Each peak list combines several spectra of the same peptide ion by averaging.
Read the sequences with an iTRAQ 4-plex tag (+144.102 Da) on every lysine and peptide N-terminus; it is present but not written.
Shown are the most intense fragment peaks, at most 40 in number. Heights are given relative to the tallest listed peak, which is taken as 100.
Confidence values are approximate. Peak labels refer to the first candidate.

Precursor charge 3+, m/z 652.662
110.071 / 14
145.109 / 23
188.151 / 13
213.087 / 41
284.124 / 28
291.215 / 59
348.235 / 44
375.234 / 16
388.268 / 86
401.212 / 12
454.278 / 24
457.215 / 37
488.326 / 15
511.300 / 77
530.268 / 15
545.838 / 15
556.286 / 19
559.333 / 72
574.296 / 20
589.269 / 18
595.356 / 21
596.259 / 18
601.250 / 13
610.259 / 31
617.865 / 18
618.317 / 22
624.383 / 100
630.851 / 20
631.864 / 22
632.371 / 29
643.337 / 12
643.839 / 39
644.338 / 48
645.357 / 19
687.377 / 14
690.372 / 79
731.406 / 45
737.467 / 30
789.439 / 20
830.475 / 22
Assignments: 110.071 (immonium H), 145.109 (tag ion), 291.215 (y1), 348.235 (y2), 457.215 (b3-H2O), 511.300 (y3), 589.269 (b4), 601.250 (b9-H2O++), 610.259 (b9++), 624.383 (y4), 737.467 (y5)
Proposed sequence: DNTNYNDTHIIYGK
Confidence in the match: 90%
PTMs: only the fixed ones
Monoisotopic mass: 1954.9628 Da
Share of listed intensity explained: 35%
Bonds covered: 6 of 13
Stretches of unproven order: D1-N4, Y5-H9

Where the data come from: The sample material stems from Plasmodium falciparum. The spectra were recorded with HCD fragmentation.